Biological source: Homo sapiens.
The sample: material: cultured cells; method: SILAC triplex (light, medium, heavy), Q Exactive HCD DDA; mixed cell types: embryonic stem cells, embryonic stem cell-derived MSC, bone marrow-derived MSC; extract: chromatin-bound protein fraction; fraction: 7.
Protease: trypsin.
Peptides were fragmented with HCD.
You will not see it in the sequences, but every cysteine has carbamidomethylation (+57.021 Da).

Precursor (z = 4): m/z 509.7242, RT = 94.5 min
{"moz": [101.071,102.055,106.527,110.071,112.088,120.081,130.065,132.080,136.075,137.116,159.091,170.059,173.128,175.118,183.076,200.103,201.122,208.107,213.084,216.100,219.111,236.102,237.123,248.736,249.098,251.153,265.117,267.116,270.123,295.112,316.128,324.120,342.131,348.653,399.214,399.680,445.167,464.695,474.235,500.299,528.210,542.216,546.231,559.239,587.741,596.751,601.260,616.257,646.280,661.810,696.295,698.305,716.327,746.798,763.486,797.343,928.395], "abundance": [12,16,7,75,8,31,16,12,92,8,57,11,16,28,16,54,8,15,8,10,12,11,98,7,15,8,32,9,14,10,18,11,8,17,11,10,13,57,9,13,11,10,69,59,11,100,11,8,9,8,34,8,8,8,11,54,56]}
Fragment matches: 175.118 y1 +R, 399.214 y3 +HS, 559.239 y4 +C, 696.295 y5 +H, 348.653 y5++, 797.343 y6 +T, 928.395 y7 +M, 464.695 y7++, 546.231 y8++ +Y, 596.751 y9++ +T, 646.280 y10++ +V, 200.103 b2 +AQ, 542.216 y4-NH3, 587.741 y9-H2O++, 183.076 b2-NH3, 173.128 int(TV-CO), 201.122 int(TV), 237.123 int(TY-CO), 265.117 int(TY), 267.116 int(YM-CO), 295.112 int(YM), 316.128 int(WE), 445.167 int(WEE), 101.071 Imm-Q, 102.055 Imm-E, 110.071 Imm-H, 112.088 Imm-R-NH3, 136.075 Imm-Y, 159.091 Imm-W
Top candidate: AQWEETVTYMTHCHSR
Conf.: high
PTMs: only the fixed ones; Elemental formula: C86H126N26O28S2; Monoisotopic mass: 2034.8676 Da; Precursor mass error: +0.0 ppm; Bond coverage: 10 of 15; Order not fixed by the main ion series: A1-Q2, W3-T6, H14-S15